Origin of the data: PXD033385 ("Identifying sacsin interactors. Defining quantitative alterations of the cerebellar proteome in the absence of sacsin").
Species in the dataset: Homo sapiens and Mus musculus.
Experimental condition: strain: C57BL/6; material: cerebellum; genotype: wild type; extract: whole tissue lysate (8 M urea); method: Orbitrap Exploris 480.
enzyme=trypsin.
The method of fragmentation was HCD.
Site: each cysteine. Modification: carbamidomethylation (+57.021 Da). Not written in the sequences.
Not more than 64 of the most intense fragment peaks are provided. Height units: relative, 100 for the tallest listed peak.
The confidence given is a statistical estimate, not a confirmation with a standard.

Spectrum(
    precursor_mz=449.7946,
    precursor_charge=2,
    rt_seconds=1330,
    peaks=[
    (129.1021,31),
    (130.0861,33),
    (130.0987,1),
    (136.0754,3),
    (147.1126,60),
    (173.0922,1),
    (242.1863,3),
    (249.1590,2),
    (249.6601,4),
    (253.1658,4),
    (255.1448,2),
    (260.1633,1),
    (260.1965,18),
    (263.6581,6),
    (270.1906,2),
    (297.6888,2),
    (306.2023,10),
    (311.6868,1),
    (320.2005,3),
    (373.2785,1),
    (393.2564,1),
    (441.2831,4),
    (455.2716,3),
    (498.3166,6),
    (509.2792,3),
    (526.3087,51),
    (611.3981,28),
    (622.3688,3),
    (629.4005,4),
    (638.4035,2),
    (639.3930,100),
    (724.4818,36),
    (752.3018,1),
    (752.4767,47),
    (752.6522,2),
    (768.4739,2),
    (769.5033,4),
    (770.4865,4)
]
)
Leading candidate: LRANALIK (prob. 0.98)
Modifications: none | Precursor error: -1.5 ppm | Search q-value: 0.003 | Stretches of unproven order: A3-N4
Peak annotations:
- 129.1021: y1-H2O
- 130.0861: y1-NH3
- 147.1126: y1
- 242.1863: y2-H2O
- 253.1658: b2-NH3
- 255.1448: b5-NH3++
- 260.1965: y2
- 263.6581: b5++
- 270.1906: b2
- 311.6868: b6-NH3++
- 320.2005: b6++
- 373.2785: y3
- 393.2564: y7++
- 441.2831: precursor-NH3++
- 455.2716: b4
- 498.3166: a5
- 509.2792: b5-NH3
- 526.3087: b5
- 611.3981: a6
- 622.3688: b6-NH3
- 629.4005: y6
- 639.3930: b6
- 724.4818: a7
- 752.4767: b7
- 768.4739: y7-NH3